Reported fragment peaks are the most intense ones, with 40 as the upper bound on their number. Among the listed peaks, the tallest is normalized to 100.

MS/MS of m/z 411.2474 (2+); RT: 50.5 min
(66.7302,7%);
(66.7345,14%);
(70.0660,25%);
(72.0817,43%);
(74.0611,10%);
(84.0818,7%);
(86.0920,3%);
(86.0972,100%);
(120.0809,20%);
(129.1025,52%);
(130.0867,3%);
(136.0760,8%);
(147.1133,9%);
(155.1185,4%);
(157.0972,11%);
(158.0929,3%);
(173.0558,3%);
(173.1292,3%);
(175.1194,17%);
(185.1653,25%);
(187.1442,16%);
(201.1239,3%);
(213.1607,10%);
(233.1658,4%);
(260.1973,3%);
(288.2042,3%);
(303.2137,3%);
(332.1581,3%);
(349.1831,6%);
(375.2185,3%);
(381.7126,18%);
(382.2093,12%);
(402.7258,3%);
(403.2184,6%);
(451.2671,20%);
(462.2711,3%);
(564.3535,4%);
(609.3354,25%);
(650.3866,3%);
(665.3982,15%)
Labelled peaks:
- 175.1194: y1
- 288.2042: y2
- 451.2671: y3
- 564.3535: y4
- 665.3982: y5
- 157.0972: b2
- 158.0929: y1-17
- 129.1025: a2
- 173.1292: internal VT-28
- 201.1239: internal VT
- 72.0817: imm. V
- 74.0611: imm. T
- 86.0972: imm. L/I
- 136.0760: imm. Y
Candidates, best first:
1. GVTLYIR [98%]
Chemical formula: C38H64N10O10
Share of listed intensity explained: 55%
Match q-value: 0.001
Protein: Permease YjgP/YjgQ family protein (Pden_0902, A1B0G9)
Location: 156-162
Organism: Paracoccus denitrificans
Order not fixed by the main ion series: G1-V2

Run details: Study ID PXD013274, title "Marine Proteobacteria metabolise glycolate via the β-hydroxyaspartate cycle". Source species: Paracoccus denitrificans PD1222. Experimental condition: strain: PD1222; material: cells; time: mid-exponential phase; extract: SDS lysate, tryptic peptides (SP3). The protease used was trypsin. Instrument | Q Exactive.